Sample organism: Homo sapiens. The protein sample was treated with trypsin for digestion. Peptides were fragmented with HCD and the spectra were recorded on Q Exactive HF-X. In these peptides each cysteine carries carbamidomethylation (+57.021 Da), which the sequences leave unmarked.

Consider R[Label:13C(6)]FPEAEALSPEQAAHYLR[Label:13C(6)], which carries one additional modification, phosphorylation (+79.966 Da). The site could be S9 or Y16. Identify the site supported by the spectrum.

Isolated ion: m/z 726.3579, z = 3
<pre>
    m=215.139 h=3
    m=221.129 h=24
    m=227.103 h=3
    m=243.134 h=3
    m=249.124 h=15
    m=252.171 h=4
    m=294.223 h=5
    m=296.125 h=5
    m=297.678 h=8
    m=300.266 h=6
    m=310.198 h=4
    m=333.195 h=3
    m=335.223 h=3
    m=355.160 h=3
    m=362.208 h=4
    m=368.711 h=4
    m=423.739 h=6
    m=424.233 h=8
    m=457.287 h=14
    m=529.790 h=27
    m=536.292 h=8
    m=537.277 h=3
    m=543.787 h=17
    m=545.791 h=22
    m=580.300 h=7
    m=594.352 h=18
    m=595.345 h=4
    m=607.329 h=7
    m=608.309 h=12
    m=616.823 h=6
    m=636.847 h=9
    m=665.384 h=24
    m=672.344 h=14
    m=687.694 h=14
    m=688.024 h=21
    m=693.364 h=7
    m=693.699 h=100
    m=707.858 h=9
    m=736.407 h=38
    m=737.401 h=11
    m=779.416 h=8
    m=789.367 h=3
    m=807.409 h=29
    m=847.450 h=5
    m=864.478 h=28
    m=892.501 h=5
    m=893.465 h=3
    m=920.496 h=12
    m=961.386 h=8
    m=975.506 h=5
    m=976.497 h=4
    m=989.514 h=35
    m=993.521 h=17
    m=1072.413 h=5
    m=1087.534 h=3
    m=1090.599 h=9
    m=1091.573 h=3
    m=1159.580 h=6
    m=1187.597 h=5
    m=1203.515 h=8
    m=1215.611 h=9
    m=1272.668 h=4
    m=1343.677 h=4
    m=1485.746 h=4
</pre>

Answer: S9 (R[Label:13C(6)]FPEAEALS[Phospho]PEQAAHYLR[Label:13C(6)]). The fragment evidence, y9++ at 545.791, y5 at 665.384 and y7 at 864.478, agrees with S9 but not with Y16.

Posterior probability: 0.99
Peak assignments: 693.70 (parent-H3PO4+++) | 989.51 (b9-H3PO4) | 807.41 (b7) | 864.48 (y7) | 665.38 (y5) | 545.79 (y9++) | 594.35 (y4) | 993.52 (y8) | 543.79 (b10-H3PO4++) | 672.34 (b12-H3PO4++) | 457.29 (y3) | 608.31 (b11-H3PO4++) | 920.50 (b8) | 1215.61 (b11-H3PO4) | 636.85 (y11-H3PO4++) | 707.86 (b13-H3PO4++) | 424.23 (y7-NH3++) | 536.29 (b4) | 297.68 (y4++) | 779.42 (a7) | 580.30 (y10-H3PO4++) | 607.33 (b5) | 294.22 (y2) | 892.50 (a8) | 975.51 (y8-H2O) | 847.45 (y7-NH3) | 310.20 (b2) | 1485.75 (b14-H3PO4) | 1343.68 (b12-H3PO4) | 368.71 (y6++) | 976.50 (y8-NH3) | 333.20 (y5++) | 537.28 (y9-NH3++) | 355.16 (internal PEQ) | 227.10 (internal PE)